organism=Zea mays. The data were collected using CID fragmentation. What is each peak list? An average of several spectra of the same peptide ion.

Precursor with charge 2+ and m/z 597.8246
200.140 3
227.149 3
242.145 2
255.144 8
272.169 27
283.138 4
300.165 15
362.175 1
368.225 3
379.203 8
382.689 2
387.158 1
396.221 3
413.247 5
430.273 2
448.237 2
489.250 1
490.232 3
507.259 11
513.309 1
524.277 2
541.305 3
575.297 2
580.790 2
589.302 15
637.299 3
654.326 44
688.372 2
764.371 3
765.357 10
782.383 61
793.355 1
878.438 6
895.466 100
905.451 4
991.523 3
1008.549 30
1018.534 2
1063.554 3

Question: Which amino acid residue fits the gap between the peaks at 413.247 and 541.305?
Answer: Gap of 128.058 observed, consistent with residue mass 128.059 for glutamine (Q).

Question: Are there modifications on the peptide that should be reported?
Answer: No, none to report.

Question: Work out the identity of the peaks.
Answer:
379.203,y3
507.259,y4
654.326,y5
782.383,y6
895.466,y7
448.237,y7^2
1008.549,y8
300.165,b2
413.247,b3
541.305,b4
688.372,b5
362.175,y3-NH3
489.250,y4-H2O
490.232,y4-NH3
637.299,y5-NH3
765.357,y6-NH3
878.438,y7-NH3
991.523,y8-NH3
524.277,b4-NH3
272.169,a2
513.309,a4
589.302,p-NH3^2
242.145,internal LQ

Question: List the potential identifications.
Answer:
#1 WLLQFQGFR (99%)

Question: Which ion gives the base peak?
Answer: m/z 895.466, ion y7, the last 7 residues (LQFQGFR), charge 1+.

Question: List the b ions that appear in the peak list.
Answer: b2, b3, b4 and b5.

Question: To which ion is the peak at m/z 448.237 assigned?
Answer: The signal at m/z 448.237 corresponds to y7^2, namely the last 7 residues (LQFQGFR), charge 2+.

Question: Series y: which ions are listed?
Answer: y3, y4, y5, y6, y7 and y8.